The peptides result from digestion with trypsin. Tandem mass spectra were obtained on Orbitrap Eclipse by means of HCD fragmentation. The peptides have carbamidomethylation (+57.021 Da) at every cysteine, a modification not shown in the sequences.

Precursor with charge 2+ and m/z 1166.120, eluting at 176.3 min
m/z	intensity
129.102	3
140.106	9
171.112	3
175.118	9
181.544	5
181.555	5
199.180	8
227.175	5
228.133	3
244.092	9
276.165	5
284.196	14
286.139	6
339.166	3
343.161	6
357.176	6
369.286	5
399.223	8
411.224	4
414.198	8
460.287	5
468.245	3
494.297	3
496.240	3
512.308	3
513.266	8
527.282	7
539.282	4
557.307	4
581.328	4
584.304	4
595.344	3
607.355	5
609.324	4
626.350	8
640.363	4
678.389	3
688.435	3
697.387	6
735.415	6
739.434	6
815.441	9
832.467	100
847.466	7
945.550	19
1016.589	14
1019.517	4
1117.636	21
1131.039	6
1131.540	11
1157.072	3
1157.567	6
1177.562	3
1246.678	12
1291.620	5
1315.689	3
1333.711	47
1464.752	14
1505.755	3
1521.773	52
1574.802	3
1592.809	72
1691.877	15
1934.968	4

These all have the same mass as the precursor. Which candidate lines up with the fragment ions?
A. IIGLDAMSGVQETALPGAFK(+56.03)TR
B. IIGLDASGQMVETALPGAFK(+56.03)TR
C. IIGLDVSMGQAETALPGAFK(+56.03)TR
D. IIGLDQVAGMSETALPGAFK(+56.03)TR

Pick D, IIGLDQVAGMSETALPGAFK(+56.03)TR.

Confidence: 0.90
Assigned peaks: y7 at 832.467, y15 at 1592.809, y14 at 1521.773, y12 at 1333.711, y10 at 1117.636, y8 at 945.550, y16 at 1691.877, y13 at 1464.752, y9 at 1016.589, b3 at 284.196, y11 at 1246.678, internal DQ at 244.092, y1 at 175.118, y7-17 at 815.441, a2 at 199.180, internal IGLD at 399.223, internal GLDQ at 414.198, y6 at 735.415, internal GLD at 286.139, internal DQV at 343.161, b7 at 739.434, internal LDQ at 357.176, y3 at 460.287, b2 at 227.175, y4 at 607.355, y2 at 276.165, b6 at 640.363, y18 at 1934.968, internal PGAFK(+56.03) at 557.307, b5 at 512.308, b5-18 at 494.297, y5 at 678.389, internal IG at 171.112, y15-18 at 1574.802, y12-18 at 1315.689, internal QV at 228.133